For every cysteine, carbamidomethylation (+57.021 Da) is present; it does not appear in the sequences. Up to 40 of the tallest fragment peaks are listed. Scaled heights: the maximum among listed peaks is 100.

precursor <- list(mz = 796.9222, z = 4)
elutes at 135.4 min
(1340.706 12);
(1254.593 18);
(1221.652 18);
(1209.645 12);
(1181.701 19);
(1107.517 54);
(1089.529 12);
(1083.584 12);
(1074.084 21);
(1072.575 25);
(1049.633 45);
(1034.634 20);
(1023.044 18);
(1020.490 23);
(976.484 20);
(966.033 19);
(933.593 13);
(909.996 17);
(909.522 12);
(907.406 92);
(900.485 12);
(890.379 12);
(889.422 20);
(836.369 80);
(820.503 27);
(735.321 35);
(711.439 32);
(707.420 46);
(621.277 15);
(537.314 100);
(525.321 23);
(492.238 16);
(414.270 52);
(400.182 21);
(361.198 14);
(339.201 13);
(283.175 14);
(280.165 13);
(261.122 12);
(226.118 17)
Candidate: VGQDPVLRQVEGKNPVTIFSLATNEMWR (90%)
Molecular formula: C141H226N40O42S
Organism: Homo sapiens
Residues whose order the peaks leave open: V1-D4, P5-E11, G12-I18, W27-R28
Explained peaks: 361.198 [y2] | 400.182 [b4] | 492.238 [y3] | 621.277 [y4] | 735.321 [y5] | 836.369 [y6] | 890.379 [y7-NH3] | 900.485 [b17-H2O²⁺] | 907.406 [y7] | 966.033 [b18²⁺] | 1020.490 [y8] | 1074.084 [b20-H2O²⁺] | 1107.517 [y9] | 1221.652 [b11] | 1254.593 [y10]

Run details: The study covers Homo sapiens and Mus musculus. For digestion, trypsin was used. The mass spectrometer was Q Exactive.